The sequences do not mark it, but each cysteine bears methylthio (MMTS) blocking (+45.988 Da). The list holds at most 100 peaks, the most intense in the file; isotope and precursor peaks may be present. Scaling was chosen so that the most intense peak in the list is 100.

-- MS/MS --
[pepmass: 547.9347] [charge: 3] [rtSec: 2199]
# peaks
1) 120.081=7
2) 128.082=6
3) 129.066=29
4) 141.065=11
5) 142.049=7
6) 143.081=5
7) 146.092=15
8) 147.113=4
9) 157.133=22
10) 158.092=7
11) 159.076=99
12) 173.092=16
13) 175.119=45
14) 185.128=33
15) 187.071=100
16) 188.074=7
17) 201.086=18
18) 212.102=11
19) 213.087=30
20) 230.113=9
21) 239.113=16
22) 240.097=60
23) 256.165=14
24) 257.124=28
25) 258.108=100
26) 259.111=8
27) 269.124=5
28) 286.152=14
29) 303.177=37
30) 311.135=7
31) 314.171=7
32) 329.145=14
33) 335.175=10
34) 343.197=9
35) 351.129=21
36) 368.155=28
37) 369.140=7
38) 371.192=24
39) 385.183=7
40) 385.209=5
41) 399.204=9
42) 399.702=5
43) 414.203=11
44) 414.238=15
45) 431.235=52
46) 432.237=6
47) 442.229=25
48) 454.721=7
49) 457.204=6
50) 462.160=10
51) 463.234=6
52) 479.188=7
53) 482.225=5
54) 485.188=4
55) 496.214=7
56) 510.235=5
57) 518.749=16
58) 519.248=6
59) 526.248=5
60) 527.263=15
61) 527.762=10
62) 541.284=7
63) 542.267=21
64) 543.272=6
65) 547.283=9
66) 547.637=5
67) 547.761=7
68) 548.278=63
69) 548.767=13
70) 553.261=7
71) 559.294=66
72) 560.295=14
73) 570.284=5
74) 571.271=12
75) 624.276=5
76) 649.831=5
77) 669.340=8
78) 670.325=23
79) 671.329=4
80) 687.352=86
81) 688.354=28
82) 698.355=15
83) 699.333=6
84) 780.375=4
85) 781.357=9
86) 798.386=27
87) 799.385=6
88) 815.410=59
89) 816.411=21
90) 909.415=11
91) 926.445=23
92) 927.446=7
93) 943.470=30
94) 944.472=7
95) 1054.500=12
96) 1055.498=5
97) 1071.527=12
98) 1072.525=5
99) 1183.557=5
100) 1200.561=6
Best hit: N[+0.9840]AALAEQQQQQQQR
ID confidence: secure, 98%
Runners-up: none in contention
Elemental formula: C65H108N24O26 | Monoisotopic mass: 1640.7867 Da | Precursor error: -2.7 ppm | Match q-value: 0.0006
Ions assigned:
175.119: y1
303.177: y2
431.235: y3
559.294: y4
687.352: y5
815.410: y6
943.470: y7
1071.527: y8
1200.561: y9
187.071: b2
258.108: b3
371.192: b4
442.229: b5
571.271: b6
699.333: b7
158.092: y1-NH3
286.152: y2-NH3
541.284: y4-H2O
670.325: y5-NH3
798.386: y6-NH3
926.445: y7-NH3
1054.500: y8-NH3
240.097: b3-H2O
553.261: b6-H2O
159.076: a2
230.113: a3
343.197: a4
543.272: a6
143.081: AA internal
157.133: AL-CO internal
173.092: AE-CO internal
185.128: AL internal
201.086: AE internal
256.165: AAL internal
257.124: QQ internal
311.135: AEQ-H2O internal
314.171: LAE internal
329.145: AEQ internal
385.183: QQQ internal
385.209: ALAE internal
457.204: AEQQ internal
188.074: b2+i
259.111: b3+i
432.237: y3+i
560.295: y4+i
671.329: y5-NH3+i
688.354: y5+i
799.385: y6-NH3+i
816.411: y6+i
927.446: y7-NH3+i
944.472: y7+i
1055.498: y8-NH3+i
1072.525: y8+i

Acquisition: Derived from Marchantia polymorpha. Cleaved with trypsin. Recorded with HCD fragmentation (instrument: Orbitrap Exploris 480).